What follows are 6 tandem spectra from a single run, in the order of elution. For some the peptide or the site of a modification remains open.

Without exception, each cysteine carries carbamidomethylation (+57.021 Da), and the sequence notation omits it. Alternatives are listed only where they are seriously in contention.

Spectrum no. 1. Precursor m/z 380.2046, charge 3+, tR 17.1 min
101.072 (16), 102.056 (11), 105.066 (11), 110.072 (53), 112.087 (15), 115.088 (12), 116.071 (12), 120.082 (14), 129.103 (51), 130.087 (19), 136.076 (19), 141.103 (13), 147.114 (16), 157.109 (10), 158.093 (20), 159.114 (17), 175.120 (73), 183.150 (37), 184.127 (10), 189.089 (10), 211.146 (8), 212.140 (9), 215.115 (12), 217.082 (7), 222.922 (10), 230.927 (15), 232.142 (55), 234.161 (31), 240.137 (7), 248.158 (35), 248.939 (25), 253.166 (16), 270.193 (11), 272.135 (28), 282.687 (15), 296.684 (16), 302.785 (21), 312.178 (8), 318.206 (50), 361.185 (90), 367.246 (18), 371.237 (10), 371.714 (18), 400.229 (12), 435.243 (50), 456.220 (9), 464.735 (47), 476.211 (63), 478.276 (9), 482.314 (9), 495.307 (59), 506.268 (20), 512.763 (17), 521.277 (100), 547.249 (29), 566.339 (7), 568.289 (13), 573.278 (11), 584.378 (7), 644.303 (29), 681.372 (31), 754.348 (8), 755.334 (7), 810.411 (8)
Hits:
1. PIRQPADEGR: 0.99
Peptide ends: one end was not made by the enzyme
Interpreted peaks: 101.072 = imm. Q, 102.056 = imm. E, 112.087 = imm. R-NH3, 157.109 = y1-H2O, 158.093 = y1-NH3, 175.120 = y1, 183.150 = a2, 184.127 = b3++, 211.146 = b2, 215.115 = y2-NH3, 232.142 = y2, 248.158 = b4++, 270.193 = internal-IR, 296.684 = b5++, 361.185 = y3, 367.246 = b3, 456.220 = y8-NH3++, 464.735 = y8++, 476.211 = y4, 478.276 = b4-NH3, 495.307 = b4, 512.763 = y9-NH3++, 521.277 = y9++, 547.249 = y5, 644.303 = y6, 754.348 = y7-H2O, 755.334 = y7-NH3

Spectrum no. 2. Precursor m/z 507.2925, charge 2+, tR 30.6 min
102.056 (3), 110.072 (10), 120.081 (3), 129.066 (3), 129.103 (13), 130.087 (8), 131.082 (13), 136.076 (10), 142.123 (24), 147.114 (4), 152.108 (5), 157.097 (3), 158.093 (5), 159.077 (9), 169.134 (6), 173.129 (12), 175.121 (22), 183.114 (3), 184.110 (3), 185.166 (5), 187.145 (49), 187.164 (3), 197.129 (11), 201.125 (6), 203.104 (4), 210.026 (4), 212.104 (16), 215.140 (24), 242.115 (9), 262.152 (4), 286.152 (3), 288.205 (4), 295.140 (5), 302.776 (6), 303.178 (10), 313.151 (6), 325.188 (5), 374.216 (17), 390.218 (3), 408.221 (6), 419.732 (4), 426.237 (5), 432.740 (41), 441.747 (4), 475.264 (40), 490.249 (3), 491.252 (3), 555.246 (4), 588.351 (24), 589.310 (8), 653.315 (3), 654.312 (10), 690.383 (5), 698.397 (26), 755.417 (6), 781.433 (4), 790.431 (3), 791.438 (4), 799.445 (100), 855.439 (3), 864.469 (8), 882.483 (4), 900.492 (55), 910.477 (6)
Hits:
1. ITT(-h2o)QITAGAR: 0.60
Interpreted peaks: 129.066 = internal-AG, 158.093 = y1-NH3, 175.121 = y1, 184.110 = internal-T(-h2o)Q-CO, 187.145 = a2, 197.129 = b2-H2O, 212.104 = internal-T(-h2o)Q, 215.140 = b2, 286.152 = y3-NH3, 295.140 = internal-TT(-h2o)Q-H2O, 303.178 = y3, 313.151 = internal-TT(-h2o)Q, 325.188 = internal-T(-h2o)QI, 374.216 = y4, 426.237 = b4, 441.747 = y9-H2O++, 475.264 = y5, 588.351 = y6, 698.397 = y7-H2O, 781.433 = y8-H2O, 799.445 = y8, 882.483 = y9-H2O, 900.492 = y9

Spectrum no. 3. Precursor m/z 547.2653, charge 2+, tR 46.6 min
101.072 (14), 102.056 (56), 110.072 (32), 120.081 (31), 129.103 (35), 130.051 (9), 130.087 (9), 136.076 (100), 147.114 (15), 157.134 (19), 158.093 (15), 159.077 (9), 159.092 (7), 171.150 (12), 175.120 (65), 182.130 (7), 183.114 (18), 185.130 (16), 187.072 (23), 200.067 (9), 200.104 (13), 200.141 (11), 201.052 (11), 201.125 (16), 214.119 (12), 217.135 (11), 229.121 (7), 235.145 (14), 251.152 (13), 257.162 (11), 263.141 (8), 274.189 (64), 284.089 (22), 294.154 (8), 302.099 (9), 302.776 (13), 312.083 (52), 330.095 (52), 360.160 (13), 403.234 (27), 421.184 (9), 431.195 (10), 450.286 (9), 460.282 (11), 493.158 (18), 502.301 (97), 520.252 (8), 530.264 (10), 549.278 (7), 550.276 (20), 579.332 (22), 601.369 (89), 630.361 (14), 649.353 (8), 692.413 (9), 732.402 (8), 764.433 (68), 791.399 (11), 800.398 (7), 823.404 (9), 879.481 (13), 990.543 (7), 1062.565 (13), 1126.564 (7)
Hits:
1. (fo)-DGEYVVEVR: 0.90
Interpreted peaks: 102.056 = imm. E, 136.076 = imm. Y, 158.093 = y1-NH3, 159.077 = internal-GE-CO, 175.120 = y1, 187.072 = internal-GE, 201.052 = b2, 201.125 = internal-VE-CO, 229.121 = internal-VE, 235.145 = internal-YV-CO, 257.162 = y2-NH3, 263.141 = internal-YV, 274.189 = y2, 302.099 = a3, 312.083 = b3-H2O, 330.095 = b3, 403.234 = y3, 493.158 = b4, 502.301 = y4, 601.369 = y5, 764.433 = y6

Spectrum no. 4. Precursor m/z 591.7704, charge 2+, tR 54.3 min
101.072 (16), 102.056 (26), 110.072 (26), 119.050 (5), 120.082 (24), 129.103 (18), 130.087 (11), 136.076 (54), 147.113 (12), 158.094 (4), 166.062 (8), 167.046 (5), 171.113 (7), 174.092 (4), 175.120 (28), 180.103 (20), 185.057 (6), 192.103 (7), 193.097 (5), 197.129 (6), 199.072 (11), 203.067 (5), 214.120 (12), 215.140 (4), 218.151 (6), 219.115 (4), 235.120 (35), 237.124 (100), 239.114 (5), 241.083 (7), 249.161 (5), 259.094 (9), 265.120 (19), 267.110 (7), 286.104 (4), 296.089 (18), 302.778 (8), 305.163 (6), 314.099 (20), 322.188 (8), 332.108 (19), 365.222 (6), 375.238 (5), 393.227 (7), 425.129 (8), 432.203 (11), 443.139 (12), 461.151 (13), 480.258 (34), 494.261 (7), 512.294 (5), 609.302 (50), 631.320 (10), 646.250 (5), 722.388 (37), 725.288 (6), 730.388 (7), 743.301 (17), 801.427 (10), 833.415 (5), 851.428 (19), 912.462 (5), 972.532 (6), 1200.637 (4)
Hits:
1. (fo)-SSEEIESAFR: 0.85
Interpreted peaks: 102.056 = imm. E, 120.082 = imm. F, 158.094 = y1-NH3, 175.120 = y1, 185.057 = b2-H2O, 203.067 = b2, 305.163 = y2-NH3, 314.099 = b3-H2O, 322.188 = y2, 332.108 = b3, 393.227 = y3, 443.139 = b4-H2O, 461.151 = b4, 480.258 = y4, 609.302 = y5, 722.388 = y6, 833.415 = y7-H2O, 851.428 = y7

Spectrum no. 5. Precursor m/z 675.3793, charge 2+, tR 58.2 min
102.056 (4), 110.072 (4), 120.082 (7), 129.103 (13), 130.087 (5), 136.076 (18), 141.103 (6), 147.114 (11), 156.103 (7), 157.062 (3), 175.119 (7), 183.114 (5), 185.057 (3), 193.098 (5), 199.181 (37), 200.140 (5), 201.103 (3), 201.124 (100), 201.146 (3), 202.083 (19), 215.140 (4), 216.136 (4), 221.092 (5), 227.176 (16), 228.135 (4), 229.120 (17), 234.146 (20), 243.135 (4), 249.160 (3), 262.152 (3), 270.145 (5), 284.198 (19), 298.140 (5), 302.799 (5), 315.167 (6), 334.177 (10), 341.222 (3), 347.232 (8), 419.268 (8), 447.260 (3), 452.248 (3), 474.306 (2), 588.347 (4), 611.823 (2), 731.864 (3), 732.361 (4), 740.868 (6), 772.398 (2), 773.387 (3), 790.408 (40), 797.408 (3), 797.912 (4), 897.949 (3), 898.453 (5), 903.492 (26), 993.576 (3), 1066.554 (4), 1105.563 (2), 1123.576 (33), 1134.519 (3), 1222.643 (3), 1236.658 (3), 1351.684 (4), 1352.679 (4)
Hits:
1. ILGYLN(deam)SNVLSR: 0.90
2. ILGYLNSN(deam)VLSR: 0.05
The doubt is over which residue is modified.
Interpreted peaks (first sequence): 136.076 = imm. Y, 175.119 = y1, 199.181 = a2, 227.176 = b2, 262.152 = y2, 284.198 = b3, 334.177 = internal-LGY, 419.268 = a4, 447.260 = b4, 452.248 = y8++, 474.306 = y4, 588.347 = y5, 772.398 = y7-H2O, 773.387 = y7-NH3, 790.408 = y7, 903.492 = y8, 1066.554 = y9, 1105.563 = y10-H2O, 1123.576 = y10, 1236.658 = y11

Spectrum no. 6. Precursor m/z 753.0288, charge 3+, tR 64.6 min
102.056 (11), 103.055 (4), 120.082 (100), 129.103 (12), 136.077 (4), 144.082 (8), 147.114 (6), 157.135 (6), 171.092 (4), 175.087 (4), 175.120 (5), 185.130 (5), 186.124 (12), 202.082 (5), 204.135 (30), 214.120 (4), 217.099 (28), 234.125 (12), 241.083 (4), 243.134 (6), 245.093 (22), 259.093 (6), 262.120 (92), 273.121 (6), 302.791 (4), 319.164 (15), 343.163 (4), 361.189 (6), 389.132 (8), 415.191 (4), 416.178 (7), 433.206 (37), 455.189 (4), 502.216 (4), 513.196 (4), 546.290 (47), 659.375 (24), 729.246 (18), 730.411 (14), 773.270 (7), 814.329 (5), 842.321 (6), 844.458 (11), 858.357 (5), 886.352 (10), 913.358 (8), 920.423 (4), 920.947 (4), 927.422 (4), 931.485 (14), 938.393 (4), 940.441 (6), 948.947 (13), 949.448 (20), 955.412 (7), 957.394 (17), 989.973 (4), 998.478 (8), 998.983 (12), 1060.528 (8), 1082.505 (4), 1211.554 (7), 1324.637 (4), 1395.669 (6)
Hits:
1. FNVGTDDIAIEESNAIINDGK with a sodium ion in place of a proton (+21.982 Da); the site is not settled: 0.90
Interpreted peaks: 102.056 = imm. E, 120.082 = imm. F, 129.103 = y1-H2O, 147.114 = y1, 157.135 = internal-IA-CO, 185.130 = internal-IA, 186.124 = y2-H2O, 202.082 = internal-SN, 204.135 = y2, 214.120 = internal-NV, 234.125 = a2, 245.093 = b2-NH3, 262.120 = b2, 273.121 = internal-SNA, 319.164 = y3, 343.163 = internal-IND, 361.189 = b3, 389.132 = internal-GTDD, 415.191 = y4-H2O, 416.178 = y4-NH3, 433.206 = y4, 546.290 = y5, 659.375 = y6, 730.411 = y7, 844.458 = y8, 931.485 = y9, 940.441 = y18-NH3++, 948.947 = y18++, 949.448 = y18++ isotope, 989.973 = y19-NH3++, 998.478 = y19++, 998.983 = y19++ isotope, 1060.528 = y10, 1211.554 = y11, 1324.637 = y12, 1395.669 = y13

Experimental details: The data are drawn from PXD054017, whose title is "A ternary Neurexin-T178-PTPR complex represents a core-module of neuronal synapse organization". The study's record names Mus musculus and Rattus norvegicus. Proteins were digested with trypsin. Fragmentation by HCD.